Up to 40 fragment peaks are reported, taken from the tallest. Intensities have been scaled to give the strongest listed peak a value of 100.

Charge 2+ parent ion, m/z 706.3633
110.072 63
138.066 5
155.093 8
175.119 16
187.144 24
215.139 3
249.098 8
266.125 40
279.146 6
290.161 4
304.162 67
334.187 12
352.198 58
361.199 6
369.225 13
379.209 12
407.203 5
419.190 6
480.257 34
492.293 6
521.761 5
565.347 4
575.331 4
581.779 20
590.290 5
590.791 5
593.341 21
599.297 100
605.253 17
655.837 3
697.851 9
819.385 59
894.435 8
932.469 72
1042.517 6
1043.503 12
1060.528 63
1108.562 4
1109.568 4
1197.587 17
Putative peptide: TIHQILTGEDER (prob. 99%)
Modifications: none
Calculated monoisotopic mass: 1410.7103 Da
Explained intensity: 90%
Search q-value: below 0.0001
Species: Photorhabdus laumondii
Neutral mass: 1410.712 Da
What each peak is: 110.072 [immonium H], 175.119 [y1], 187.144 [a2], 215.139 [b2], 266.125 [int(HQ)], 304.162 [y2], 334.187 [b3-H2O], 352.198 [b3], 379.209 [int(IHQ)], 419.190 [y3], 480.257 [b4], 492.293 [int(IHQI)], 521.761 [y9-H2O 2+], 565.347 [a5], 575.331 [b5-H2O], 590.290 [y10-H2O 2+], 590.791 [y10-H2O 2+ isotope], 593.341 [b5], 599.297 [y10 2+], 605.253 [y5], 655.837 [y11 2+], 697.851 [parent-NH3 2+], 819.385 [y7], 932.469 [y8], 1042.517 [y9-H2O], 1043.503 [y9-NH3], 1060.528 [y9], 1108.562 [b10], 1109.568 [b10 isotope], 1197.587 [y10]

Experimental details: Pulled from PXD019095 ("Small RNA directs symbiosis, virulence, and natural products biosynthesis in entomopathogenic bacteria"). Species: Photorhabdus laumondii. The peptides come from proteins digested with trypsin. Mass spectrometer: Q Exactive.